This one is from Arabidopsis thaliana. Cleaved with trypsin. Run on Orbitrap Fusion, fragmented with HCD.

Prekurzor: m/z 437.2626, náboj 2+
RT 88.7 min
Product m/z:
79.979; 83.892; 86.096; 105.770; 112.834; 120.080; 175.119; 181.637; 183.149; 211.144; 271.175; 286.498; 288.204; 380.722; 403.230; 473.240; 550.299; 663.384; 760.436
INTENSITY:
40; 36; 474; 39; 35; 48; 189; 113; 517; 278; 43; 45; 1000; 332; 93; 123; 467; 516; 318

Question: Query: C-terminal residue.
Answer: Arginine, i.e. R.

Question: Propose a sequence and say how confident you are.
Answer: IPLFDLR (prob. 99%)

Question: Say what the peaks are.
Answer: 288.204: y2, 183.149: a2, 663.384: y5, 86.096: L/I immonium, 550.299: y4, 380.722: y6 2+, 760.436: y6, 211.144: b2, 175.119: y1, 473.240: int PLFD, 403.230: y3, 120.080: F immonium, 271.175: y2-NH3

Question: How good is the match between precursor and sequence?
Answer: Calculation gives m/z 437.2633, hence an error of -1.5 ppm.

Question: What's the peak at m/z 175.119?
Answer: The peak at m/z 175.119 is y1: the last residue (R), charge 1+.